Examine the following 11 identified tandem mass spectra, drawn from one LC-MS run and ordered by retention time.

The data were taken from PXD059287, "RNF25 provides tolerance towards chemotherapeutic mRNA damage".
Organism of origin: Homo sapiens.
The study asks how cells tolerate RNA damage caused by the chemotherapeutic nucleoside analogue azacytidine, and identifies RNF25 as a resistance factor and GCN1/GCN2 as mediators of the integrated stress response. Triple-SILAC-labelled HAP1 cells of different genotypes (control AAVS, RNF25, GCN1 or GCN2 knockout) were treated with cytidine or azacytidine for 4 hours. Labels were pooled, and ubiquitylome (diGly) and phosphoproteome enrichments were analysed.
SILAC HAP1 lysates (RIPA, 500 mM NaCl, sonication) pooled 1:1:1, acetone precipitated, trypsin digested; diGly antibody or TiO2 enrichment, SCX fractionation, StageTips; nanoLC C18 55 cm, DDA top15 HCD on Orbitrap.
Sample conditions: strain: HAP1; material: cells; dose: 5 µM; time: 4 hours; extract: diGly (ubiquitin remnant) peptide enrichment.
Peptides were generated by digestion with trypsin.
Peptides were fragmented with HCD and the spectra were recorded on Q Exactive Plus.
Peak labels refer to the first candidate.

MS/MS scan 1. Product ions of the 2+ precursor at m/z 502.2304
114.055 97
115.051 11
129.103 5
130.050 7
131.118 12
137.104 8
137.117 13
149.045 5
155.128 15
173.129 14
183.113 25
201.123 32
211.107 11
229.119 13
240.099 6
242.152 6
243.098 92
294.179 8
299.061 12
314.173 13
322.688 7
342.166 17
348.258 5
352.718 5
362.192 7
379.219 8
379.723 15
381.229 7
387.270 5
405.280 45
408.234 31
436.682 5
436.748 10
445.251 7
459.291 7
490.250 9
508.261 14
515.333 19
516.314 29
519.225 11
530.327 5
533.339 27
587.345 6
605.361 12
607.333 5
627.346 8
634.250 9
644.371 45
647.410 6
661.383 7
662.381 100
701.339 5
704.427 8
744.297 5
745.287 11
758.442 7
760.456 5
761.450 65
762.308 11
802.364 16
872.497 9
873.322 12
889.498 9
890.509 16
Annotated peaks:
- 519.23: y4
- 634.25: y5
- 762.31: y6
- 242.15: b2
- 129.10: y1-H2O
- 744.30: y6-H2O
- 745.29: y6-NH3
- 436.68: y7-H2O++
ID: IQQDSGC[+125.0477]K
Chance of being right: 0.90
Competing matches: none in contention

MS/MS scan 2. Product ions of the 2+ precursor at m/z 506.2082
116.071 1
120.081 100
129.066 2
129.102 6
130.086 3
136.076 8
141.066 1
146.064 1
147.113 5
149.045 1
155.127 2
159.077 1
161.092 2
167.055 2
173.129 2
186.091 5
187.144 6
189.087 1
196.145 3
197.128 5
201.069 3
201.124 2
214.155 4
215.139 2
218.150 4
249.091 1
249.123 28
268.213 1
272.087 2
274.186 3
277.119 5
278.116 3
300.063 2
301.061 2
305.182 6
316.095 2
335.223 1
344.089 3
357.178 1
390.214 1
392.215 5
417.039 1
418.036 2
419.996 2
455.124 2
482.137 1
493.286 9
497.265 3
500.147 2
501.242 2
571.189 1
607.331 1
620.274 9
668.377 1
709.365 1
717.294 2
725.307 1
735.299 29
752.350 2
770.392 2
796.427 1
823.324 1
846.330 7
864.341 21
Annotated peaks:
- 147.11: y1
- 218.15: y2
- 305.18: y3
- 392.22: y4
- 620.27: y5
- 735.30: y6
- 864.34: y7
- 277.12: b2
- 129.10: y1-H2O
- 130.09: y1-NH3
- 201.12: y2-NH3
- 717.29: y6-H2O
- 846.33: y7-H2O
- 249.12: a2
- 141.07: int SA-H2O
- 159.08: int SA
- 316.10: int C[+125.0477]S
- 344.09: int DC[+125.0477]
- 120.08: imm(F)
ID: FEDC[+125.0477]SSAK
Chance of being right: 0.90
Competing matches: none in contention

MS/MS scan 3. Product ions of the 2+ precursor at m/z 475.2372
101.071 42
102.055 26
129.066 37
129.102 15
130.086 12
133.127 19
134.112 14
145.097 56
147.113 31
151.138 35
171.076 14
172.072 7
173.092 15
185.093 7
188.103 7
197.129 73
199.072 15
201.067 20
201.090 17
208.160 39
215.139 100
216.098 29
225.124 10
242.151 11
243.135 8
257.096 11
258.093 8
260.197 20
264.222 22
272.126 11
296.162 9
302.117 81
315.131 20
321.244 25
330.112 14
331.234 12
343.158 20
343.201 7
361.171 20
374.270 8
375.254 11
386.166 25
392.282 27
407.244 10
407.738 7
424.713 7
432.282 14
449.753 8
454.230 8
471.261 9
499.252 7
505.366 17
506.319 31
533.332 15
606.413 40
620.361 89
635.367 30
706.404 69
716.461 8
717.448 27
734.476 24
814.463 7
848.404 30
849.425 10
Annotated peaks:
- 147.11: y1
- 260.20: y2
- 331.23: y3
- 432.28: y4
- 533.33: y5
- 620.36: y6
- 424.71: y7++
- 330.11: b2
- 129.10: y1-H2O
- 130.09: y1-NH3
- 302.12: a2
- 361.17: int STTA
ID: TC[+125.0477]STTALK
Chance of being right: 0.90
Competing matches: none in contention

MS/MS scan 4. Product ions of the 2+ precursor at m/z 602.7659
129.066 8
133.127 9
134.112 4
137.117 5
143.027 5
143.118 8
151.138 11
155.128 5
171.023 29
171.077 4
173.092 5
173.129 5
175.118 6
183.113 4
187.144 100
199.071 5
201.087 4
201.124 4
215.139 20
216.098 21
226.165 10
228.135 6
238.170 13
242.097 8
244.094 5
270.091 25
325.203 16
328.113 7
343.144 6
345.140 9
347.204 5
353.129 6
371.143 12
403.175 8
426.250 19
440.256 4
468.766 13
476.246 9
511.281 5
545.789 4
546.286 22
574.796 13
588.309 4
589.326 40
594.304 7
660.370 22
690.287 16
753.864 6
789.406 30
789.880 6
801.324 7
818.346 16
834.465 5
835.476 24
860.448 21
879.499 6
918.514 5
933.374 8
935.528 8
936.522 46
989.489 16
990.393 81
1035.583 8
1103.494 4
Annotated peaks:
- 175.12: y1
- 403.18: y2
- 690.29: y5
- 818.35: y6
- 933.37: y7
- 990.39: y8
- 215.14: b2
- 801.32: y6-NH3
- 187.14: a2
- 345.14: int DQT
ID: TLGDQTGEC[+125.0477]R
Chance of being right: 0.90
Competing matches: none in contention

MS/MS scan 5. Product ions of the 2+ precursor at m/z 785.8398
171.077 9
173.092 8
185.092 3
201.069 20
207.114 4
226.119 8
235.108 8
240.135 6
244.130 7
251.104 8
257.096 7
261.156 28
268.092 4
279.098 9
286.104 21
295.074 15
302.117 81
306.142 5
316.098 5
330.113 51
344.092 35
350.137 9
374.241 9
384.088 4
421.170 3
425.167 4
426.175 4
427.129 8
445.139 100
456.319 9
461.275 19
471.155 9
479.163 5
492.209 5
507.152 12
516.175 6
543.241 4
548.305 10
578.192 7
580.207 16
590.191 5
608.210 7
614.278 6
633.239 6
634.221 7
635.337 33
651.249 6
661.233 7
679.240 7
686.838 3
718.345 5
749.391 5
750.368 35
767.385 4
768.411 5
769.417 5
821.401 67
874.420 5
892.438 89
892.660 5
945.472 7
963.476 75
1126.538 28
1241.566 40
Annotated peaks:
- 261.16: y2
- 374.24: y3
- 461.28: y4
- 548.31: y5
- 635.34: y6
- 750.37: y7
- 821.40: y8
- 892.44: y9
- 963.48: y10
- 1126.54: y11
- 1241.57: y12
- 330.11: b2
- 445.14: b3
- 679.24: b5
- 244.13: y2-NH3
- 874.42: y9-H2O
- 945.47: y10-H2O
- 427.13: b3-H2O
- 590.19: b4-H2O
- 661.23: b5-H2O
- 302.12: a2
- 651.25: a5
- 207.11: int YA-CO
- 235.11: int YA
- 251.10: int DY-CO
- 279.10: int DY
- 316.10: int C[+125.0477]D-CO
- 344.09: int C[+125.0477]D
- 350.14: int DYA
- 421.17: int DYAA
- 507.15: int C[+125.0477]DY
- 578.19: int C[+125.0477]DYA
ID: TC[+125.0477]DYAAADSSSLNK
Chance of being right: 0.90
Competing matches: none in contention

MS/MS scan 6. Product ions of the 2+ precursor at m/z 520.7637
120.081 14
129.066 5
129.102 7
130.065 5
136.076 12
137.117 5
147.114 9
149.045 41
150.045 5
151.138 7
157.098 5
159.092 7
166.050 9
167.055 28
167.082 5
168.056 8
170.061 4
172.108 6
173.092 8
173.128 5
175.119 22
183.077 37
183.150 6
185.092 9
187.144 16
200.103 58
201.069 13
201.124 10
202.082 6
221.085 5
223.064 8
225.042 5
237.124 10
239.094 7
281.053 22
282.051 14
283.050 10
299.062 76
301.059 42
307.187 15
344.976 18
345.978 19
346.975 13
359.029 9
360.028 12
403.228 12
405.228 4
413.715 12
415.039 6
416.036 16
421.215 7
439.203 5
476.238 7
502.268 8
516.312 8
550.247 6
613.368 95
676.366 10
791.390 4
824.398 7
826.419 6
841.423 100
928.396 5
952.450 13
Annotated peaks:
- 175.12: y1
- 403.23: y3
- 516.31: y4
- 613.37: y5
- 307.19: y5++
- 841.42: y6
- 421.22: y6++
- 200.10: b2
- 824.40: y6-NH3
- 952.45: y7-NH3
- 476.24: y7-H2O++
- 183.08: b2-NH3
- 172.11: a2
- 439.20: int C[+125.0477]PI
ID: AQC[+125.0477]PIVER
Chance of being right: 0.90
Competing matches: none in contention

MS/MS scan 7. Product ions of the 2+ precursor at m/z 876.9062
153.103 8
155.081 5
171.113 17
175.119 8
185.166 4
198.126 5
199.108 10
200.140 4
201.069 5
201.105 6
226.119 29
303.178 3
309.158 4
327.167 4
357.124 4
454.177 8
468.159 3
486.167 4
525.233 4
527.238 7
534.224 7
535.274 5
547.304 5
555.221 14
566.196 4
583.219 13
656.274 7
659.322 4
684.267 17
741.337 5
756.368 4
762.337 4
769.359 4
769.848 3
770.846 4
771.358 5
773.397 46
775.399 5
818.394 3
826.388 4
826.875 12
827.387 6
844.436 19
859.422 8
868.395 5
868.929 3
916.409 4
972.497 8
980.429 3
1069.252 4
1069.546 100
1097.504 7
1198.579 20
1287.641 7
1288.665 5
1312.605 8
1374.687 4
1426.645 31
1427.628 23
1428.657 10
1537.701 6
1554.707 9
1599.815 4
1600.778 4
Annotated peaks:
- 175.12: y1
- 303.18: y2
- 547.30: y4
- 773.40: y6
- 844.44: y7
- 972.50: y8
- 1069.55: y9
- 535.27: y9++
- 1198.58: y10
- 1426.65: y11
- 1554.71: y12
- 826.39: y13++
- 199.11: b2
- 327.17: b3
- 555.22: b4
- 684.27: b5
- 659.32: y5-NH3
- 756.37: y6-NH3
- 309.16: b3-H2O
- 171.11: a2
- 656.27: a5
- 868.40: parent-NH3++
- 198.13: int PQ-CO
- 226.12: int PQ
- 357.12: int QC[+125.0477]
- 454.18: int PQC[+125.0477]
- 486.17: int QC[+125.0477]E
- 583.22: int PQC[+125.0477]E
ID: TPQC[+125.0477]EPQAPEMLQR
Chance of being right: 0.90
Competing matches: none in contention

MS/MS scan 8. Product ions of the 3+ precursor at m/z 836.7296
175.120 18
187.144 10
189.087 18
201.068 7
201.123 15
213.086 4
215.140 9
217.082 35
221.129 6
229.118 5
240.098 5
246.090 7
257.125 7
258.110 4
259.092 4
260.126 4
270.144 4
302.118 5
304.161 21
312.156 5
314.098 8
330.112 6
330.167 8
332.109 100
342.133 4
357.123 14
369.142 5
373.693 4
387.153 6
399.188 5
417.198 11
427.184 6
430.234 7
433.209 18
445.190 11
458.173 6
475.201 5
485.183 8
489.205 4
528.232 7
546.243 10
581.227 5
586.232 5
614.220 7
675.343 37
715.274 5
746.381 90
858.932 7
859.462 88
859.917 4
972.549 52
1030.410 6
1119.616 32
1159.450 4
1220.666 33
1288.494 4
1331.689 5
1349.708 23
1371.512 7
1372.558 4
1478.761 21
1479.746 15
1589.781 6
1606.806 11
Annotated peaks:
- 175.12: y1
- 304.16: y2
- 433.21: y3
- 675.34: y4
- 746.38: y5
- 373.69: y5++
- 859.46: y6
- 430.23: y6++
- 972.55: y7
- 1119.62: y8
- 1220.67: y9
- 1349.71: y10
- 1478.76: y11
- 1606.81: y12
- 217.08: b2
- 332.11: b3
- 445.19: b4
- 546.24: b5
- 1030.41: b8
- 1159.45: b9
- 1288.49: b10
- 1331.69: y10-H2O
- 1589.78: y12-NH3
- 858.93: y13-H2O++
- 314.10: b3-H2O
- 427.18: b4-H2O
- 528.23: b5-H2O
- 189.09: a2
- 417.20: a4
- 187.14: int LT-CO
- 201.12: int DL-CO
- 215.14: int LT
- 229.12: int DL
- 240.10: int QE-H2O
- 257.13: int QQ
- 258.11: int QE
- 259.09: int EE
- 302.12: int TC[+125.0477]-CO
- 312.16: int DLT-H2O
- 330.11: int TC[+125.0477]
- 330.17: int DLT
- 357.12: int C[+125.0477]Q
- 369.14: int QEE-H2O
- 387.15: int QEE
- 458.17: int TC[+125.0477]Q
- 485.18: int C[+125.0477]QQ
- 586.23: int TC[+125.0477]QQ
- 614.22: int C[+125.0477]QQE
ID: TDDLTC[+125.0477]QQEETFLLAK[+114.0429]EER
Chance of being right: 0.90
Competing matches: none in contention

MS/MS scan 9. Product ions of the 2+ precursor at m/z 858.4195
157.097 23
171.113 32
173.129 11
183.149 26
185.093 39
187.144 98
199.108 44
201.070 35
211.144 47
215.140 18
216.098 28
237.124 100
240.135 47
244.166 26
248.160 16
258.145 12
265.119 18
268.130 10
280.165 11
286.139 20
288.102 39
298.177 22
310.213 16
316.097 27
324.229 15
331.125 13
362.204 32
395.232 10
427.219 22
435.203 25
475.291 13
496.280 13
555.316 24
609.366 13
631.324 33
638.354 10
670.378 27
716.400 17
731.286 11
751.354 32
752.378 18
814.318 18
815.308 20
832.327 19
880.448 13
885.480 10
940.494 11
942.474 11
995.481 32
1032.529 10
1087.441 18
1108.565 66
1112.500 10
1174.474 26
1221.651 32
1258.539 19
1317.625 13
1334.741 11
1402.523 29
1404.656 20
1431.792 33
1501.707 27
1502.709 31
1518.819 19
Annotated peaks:
- 244.17: y2
- 670.38: y6
- 885.48: y8
- 1032.53: y9
- 1317.63: y11
- 1404.66: y12
- 1501.71: y13
- 751.35: y13++
- 215.14: b2
- 555.32: y5-H2O
- 187.14: a2
- 1502.71: y13 isotope
ID: TLPSGC[+125.0477]FNTPSIEKP
Chance of being right: 0.90
Competing matches: none in contention
Probable second peptide in the scan: TPSPLILDQNYINTK, charge 2, m/z 858.96; its peaks: b2 199.11, y2 248.16, b3 286.14, y3 362.20, y4 475.29, b5 496.28, b6 609.37, y5 638.35, y7 880.45, y8 995.48, y9 1108.57, y10 1221.65, y11 1334.74, y12 1431.79, y13 1518.82

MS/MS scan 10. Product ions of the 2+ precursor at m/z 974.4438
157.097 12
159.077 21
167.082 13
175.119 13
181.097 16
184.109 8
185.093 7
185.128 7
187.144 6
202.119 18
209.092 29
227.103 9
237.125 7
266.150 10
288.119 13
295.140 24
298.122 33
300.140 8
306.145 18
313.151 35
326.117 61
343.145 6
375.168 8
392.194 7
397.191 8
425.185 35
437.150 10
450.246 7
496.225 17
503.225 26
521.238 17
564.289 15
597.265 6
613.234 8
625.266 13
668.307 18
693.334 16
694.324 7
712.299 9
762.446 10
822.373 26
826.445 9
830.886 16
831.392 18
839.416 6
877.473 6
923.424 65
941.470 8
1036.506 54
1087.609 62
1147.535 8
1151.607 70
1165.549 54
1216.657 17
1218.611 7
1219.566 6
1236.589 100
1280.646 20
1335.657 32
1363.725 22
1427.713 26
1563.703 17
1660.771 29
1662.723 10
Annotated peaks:
- 175.12: y1
- 450.25: y3
- 564.29: y4
- 693.33: y5
- 822.37: y6
- 923.42: y7
- 1036.51: y8
- 1165.55: y9
- 1236.59: y10
- 1335.66: y11
- 1563.70: y12
- 1660.77: y13
- 830.89: y13++
- 159.08: b2
- 288.12: b3
- 613.23: b5
- 712.30: b6
- 1147.54: y9-H2O
- 1219.57: y10-NH3
- 425.19: int PC[+125.0477]V
- 496.23: int PC[+125.0477]VA
- 625.27: int PC[+125.0477]VAE
- 831.39: y13++ isotope
ID: TGEPC[+125.0477]VAELTEENFQR
Chance of being right: 0.90
Competing matches: none in contention

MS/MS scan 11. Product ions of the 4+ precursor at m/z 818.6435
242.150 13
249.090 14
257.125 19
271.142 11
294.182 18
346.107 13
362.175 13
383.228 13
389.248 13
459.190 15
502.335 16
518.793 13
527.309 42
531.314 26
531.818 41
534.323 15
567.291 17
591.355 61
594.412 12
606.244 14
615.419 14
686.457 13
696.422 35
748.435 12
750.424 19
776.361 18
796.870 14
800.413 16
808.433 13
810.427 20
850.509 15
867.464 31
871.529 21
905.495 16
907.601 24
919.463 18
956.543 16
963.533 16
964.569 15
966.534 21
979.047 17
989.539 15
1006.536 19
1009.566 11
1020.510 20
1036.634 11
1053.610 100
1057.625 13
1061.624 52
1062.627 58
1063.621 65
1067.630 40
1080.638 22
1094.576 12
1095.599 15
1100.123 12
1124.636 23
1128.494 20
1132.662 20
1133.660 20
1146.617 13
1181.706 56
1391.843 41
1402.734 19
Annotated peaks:
- 389.25: y2
- 502.34: y3
- 615.42: y4
- 686.46: y5
- 871.53: y7
- 1181.71: y10
- 591.36: y10++
- 1391.84: y12
- 696.42: y12++
- 249.09: b2
- 362.18: b3
- 606.24: b5
- 1067.63: y9-NH3
- 257.13: int NAA
- 294.18: int PVP
- 567.29: int PNVNAA
ID: TM(+15.99)LEDLGM(+15.99)DDEGDDDPVPLPNVNAAILK(+114.04)K
Chance of being right: 0.85
Competing matches: none of these, probability 0.15